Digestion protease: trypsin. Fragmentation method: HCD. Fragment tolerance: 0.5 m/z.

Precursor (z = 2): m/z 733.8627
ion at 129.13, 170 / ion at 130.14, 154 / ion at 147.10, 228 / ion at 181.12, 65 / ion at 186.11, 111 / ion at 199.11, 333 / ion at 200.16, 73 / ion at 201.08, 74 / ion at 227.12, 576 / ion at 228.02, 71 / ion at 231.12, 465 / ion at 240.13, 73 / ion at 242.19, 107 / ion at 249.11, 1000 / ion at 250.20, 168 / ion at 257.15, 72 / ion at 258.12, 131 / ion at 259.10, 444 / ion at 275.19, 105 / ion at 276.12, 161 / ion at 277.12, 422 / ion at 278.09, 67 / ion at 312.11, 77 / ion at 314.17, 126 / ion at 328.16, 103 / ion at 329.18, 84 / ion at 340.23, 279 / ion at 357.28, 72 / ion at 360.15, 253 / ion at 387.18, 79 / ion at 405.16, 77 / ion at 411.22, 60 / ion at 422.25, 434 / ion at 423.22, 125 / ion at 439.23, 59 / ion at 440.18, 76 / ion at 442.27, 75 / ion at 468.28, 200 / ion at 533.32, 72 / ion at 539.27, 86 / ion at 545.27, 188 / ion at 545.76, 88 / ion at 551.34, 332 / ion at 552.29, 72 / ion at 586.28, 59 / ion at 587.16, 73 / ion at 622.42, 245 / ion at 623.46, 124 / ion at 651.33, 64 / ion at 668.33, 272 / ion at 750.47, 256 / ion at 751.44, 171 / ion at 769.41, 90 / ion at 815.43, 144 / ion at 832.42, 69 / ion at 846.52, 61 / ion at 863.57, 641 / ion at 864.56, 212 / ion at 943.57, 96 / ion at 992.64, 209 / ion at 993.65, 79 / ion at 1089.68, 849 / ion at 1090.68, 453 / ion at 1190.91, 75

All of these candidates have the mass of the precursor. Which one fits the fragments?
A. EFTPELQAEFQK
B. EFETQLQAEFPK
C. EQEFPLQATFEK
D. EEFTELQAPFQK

Answer: A
b and y ions matched in the spectrum: 12 for A, 5 for B, 6 for C and 5 for D.

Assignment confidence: almost certain
Peak annotations: 249.11 is a(2); 1089.68 is y(9); 863.57 is y(7); 1090.68 is y(9) 13C; 259.10 is b(2)-H2O; 422.25 is y(3); 277.12 is b(2); 551.34 is y(4); 750.47 is y(6); 360.15 is b(3)-H2O; 622.42 is y(5); 147.10 is y(1); 864.56 is y(7) 13C; 992.64 is y(8); 545.27 is y(9)++; 129.13 is y(1)-H2O; 423.22 is y(3) 13C; 623.46 is y(5) 13C; 275.19 is y(2); 993.65 is y(8) 13C; 552.29 is y(4) 13C; 533.32 is y(4)-H2O; 846.52 is y(7)-NH3; 586.28 is b(5)-H2O